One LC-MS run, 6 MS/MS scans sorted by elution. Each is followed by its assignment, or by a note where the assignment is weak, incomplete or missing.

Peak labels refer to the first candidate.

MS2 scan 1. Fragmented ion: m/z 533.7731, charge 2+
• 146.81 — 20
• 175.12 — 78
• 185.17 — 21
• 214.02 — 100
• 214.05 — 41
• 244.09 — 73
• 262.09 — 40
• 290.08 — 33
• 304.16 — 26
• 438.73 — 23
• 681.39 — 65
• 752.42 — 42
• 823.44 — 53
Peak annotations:
ion	m/z
y(1) +R	175.12
y(7)	681.39
y(8) +A	752.42
y(9) +A	823.44
b(2) +DQ	244.09
Top hit: DQAAGALHGAR
Assignment confidence: fairly confident
Species: Mycobacterium tuberculosis; Measured neutral mass: 1065.532 Da

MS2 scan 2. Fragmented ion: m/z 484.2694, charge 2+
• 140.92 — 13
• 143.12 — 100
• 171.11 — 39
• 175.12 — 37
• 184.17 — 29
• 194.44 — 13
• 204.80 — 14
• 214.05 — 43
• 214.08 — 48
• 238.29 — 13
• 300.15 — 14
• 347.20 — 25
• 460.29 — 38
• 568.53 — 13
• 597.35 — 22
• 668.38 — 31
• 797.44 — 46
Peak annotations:
ion	m/z
y(1) +R	175.12
y(3) +AT	347.20
y(4) +L	460.29
y(5) +H	597.35
y(6) +A	668.38
y(7) +E	797.44
b(2) +AV	171.11
b(3) +E	300.15
a(2)	143.12
Top hit: AVEAHLATR
Assignment confidence: confident
Species: Mycobacterium tuberculosis; Measured neutral mass: 966.524 Da

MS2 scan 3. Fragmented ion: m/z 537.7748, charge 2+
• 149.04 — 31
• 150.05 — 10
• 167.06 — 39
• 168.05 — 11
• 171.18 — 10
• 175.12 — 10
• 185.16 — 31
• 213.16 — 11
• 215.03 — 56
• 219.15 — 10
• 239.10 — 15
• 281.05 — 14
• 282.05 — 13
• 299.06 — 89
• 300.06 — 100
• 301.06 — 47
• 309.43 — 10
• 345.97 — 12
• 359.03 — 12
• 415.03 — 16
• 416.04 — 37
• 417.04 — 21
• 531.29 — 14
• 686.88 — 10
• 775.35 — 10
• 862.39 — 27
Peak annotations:
ion	m/z
y(1) +R	175.12
y(5)	531.29
y(7) +ED	775.35
y(8) +S	862.39
b(2) +VL	213.16
a(2)	185.16
Top hit: VLSEDGLADR
Assignment confidence: fairly confident
Measured neutral mass: 1073.535 Da

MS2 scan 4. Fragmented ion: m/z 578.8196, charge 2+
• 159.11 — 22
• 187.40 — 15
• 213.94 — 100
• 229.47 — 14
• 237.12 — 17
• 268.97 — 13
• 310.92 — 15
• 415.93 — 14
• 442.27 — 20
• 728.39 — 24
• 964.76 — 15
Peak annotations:
ion	m/z
y(4)	442.27
y(7) +TGQ	728.39
a(2)	159.11
Top hit: SVLETGQPGLR
Assignment confidence: tentative
Measured neutral mass: 1155.625 Da

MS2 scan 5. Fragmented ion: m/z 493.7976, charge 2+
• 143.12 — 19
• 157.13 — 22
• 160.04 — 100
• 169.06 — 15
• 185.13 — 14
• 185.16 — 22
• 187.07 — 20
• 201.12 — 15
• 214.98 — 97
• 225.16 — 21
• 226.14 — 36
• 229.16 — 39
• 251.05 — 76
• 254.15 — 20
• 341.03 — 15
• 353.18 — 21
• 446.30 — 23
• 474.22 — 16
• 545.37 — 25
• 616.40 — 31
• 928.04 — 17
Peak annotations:
ion	m/z
y(4)	446.30
y(5) +V	545.37
y(6) +A	616.40
b(2) +EG	187.07
y(2)-NH3	229.16
b(2)-H2O	169.06
b(4)-H2O	353.18
Top hit: EGLAAVISVK
Assignment confidence: fairly confident
Species: Mycobacterium tuberculosis; Measured neutral mass: 985.581 Da

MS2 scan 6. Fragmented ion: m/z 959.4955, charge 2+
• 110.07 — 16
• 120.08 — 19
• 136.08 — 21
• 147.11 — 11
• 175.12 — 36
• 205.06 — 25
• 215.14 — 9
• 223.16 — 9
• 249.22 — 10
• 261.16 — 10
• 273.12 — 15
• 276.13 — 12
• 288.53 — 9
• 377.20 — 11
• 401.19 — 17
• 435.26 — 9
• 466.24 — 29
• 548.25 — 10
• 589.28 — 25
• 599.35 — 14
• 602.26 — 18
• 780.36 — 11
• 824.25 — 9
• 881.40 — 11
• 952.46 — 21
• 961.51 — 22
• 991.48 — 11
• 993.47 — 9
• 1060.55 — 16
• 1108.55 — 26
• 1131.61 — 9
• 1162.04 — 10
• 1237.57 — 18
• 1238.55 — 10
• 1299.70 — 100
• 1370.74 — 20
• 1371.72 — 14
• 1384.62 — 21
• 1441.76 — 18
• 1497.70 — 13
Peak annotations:
ion	m/z
y(1) +R	175.12
y(5)	599.35
y(9)	961.51
y(11) +AV	1131.61
y(13) +PA	1299.70
y(14) +A	1370.74
y(15) +A	1441.76
b(3) +NSA	273.12
b(6) +GFA	548.25
b(7)-NH3	602.26
internal-AGF	276.13
imm F	120.08
Top hit: NSAGFAAPAAVGSFAPVLDR
Assignment confidence: fairly confident
Measured neutral mass: 1916.976 Da

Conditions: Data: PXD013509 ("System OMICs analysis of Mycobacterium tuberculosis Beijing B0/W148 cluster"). The sample derives from Mycobacterium tuberculosis. Experimental condition: material: cells; medium: Middlebrook 7H9 with OADC; extract: whole-cell lysate, in-gel trypsin digest. Digested with trypsin. Instrument of acquisition: Q Exactive.